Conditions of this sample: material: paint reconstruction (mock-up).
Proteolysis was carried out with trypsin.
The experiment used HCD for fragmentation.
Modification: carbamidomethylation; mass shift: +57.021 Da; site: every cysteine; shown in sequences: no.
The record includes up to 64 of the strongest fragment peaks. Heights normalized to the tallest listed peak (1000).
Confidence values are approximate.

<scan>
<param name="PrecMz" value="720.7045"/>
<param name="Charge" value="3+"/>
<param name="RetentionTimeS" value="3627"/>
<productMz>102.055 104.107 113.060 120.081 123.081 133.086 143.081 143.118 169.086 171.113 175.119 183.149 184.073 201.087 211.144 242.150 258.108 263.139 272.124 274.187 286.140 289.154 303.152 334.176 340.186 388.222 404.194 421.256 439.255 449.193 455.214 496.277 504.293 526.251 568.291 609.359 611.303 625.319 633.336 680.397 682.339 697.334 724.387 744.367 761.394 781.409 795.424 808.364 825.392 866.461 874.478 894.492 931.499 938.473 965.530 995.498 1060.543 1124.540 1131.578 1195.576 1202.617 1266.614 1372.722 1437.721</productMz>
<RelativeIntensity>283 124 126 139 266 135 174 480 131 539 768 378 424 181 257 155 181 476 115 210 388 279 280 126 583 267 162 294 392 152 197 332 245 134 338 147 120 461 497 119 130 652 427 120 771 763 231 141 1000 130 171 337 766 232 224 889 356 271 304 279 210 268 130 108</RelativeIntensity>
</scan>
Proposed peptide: VADPIEVGIAAEGLQEM[Oxidation]FVR
Assignment confidence: confident, 99%
Mods: oxidation on M17 | Elemental formula: C95H154N24O31S | Calculated mass: 2159.0933 Da | Intensity explained: 81% | Cleavages seen: 17 of 19 | Organism: Gallus gallus | Precursor neutral mass: 2159.092 Da | Stretches of unproven order: V1-A2, P4-I5
Assignments: 102.055 -> immonium E; 120.081 -> immonium F; 143.081 -> AA internal; 143.118 -> a2; 171.113 -> b2; 175.119 -> y1; 183.149 -> PI-CO internal; 201.087 -> AE internal; 211.144 -> PI internal; 242.150 -> LQ internal; 258.108 -> QE internal; 272.124 -> AAE internal; 274.187 -> y2; 286.140 -> b3; 340.186 -> PIE internal; 404.194 -> y6-H2O^2+; 421.256 -> y3; 439.255 -> PIEV internal; 455.214 -> DPIE internal; 496.277 -> b5; 504.293 -> y4-CH4SO; 568.291 -> y4; 609.359 -> PIEVGI internal; 625.319 -> b6; 633.336 -> y5-CH4SO; 697.334 -> y5; 724.387 -> b7; 761.394 -> y6-CH4SO; 781.409 -> b8; 808.364 -> y6-NH3; 825.392 -> y6; 874.478 -> y7-CH4SO; 894.492 -> b9; 931.499 -> y8-CH4SO; 938.473 -> y7; 965.530 -> b10; 995.498 -> y8; 1060.543 -> y9-CH4SO; 1124.540 -> y9; 1131.578 -> y10-CH4SO; 1195.576 -> y10; 1202.617 -> y11-CH4SO; 1266.614 -> y11; 1372.722 -> y13-CH4SO